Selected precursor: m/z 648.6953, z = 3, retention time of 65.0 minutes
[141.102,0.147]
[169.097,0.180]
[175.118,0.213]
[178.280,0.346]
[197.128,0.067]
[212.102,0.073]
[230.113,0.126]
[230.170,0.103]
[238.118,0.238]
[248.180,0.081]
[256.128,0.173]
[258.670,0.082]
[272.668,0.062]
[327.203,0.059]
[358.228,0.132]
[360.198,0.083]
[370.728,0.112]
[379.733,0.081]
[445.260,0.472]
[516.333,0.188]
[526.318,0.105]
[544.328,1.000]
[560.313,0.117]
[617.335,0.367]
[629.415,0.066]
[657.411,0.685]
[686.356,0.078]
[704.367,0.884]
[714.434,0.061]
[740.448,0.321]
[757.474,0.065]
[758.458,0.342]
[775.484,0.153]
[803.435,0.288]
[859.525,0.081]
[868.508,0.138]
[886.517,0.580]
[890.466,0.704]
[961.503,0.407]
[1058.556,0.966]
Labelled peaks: y1 175.118 | y3 360.198 | y5 560.313 | y6 617.335 | y7 704.367 | y8 803.435 | y9 890.466 | y10 961.503 | y11 1058.556 | b1 358.228 | b2 445.260 | b3 544.328 | b4 657.411 | b5 758.458 | b6 886.517 | y7-18 686.356 | b3-18 526.318 | b5-18 740.448 | b6-18 868.508 | a3 516.333 | a4 629.415 | internal-PA-28 141.102 | internal-PA 169.097 | internal-TQ-18 212.102 | internal-TQ 230.113 | internal-PAS-18 238.118 | internal-PAS 256.128 | cleaved tag 230.170
Rank 1: [TMT6plex]-QSVLTQPASVSGSLGQR (prob. 99%)
Chemical formula: C79[13C]4H143N24[15N]O28 | Calculated mass: 1943.0639 Da | Error: +0.1 ppm | Explained intensity: 88% | Observed mass: 1943.064 Da | Residues whose order the peaks leave open: S13-L14, G15-Q16

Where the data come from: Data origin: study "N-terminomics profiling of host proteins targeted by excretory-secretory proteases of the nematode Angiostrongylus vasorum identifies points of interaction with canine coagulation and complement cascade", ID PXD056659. The study's record names Canis lupus familiaris and Angiostrongylus vasorum. The digestion used trypsin. Recorded with HCD fragmentation (instrument: Orbitrap Fusion Lumos).